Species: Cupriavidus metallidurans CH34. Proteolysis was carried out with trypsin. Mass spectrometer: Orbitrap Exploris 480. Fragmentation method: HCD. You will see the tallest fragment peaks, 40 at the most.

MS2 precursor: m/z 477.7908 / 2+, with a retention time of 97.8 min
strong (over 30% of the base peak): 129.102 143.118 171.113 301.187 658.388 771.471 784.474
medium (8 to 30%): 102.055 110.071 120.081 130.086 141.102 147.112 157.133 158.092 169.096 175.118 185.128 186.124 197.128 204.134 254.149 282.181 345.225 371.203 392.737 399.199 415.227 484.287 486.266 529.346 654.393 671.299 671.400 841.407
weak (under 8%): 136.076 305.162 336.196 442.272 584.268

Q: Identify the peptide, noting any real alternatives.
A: VALGKGQPGK
Match probability: 99%

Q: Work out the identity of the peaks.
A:
- y1-H2O, 129.10
- y1-NH3, 130.09
- a2, 143.12
- y1, 147.11
- int(AL-CO), 157.13
- b2, 171.11
- int(AL), 185.13
- y2-H2O, 186.12
- y2, 204.13
- y3, 301.19
- y7++, 336.20
- int(GKGQ), 371.20
- y8++, 392.74
- y5, 486.27
- b7, 654.39
- y8, 784.47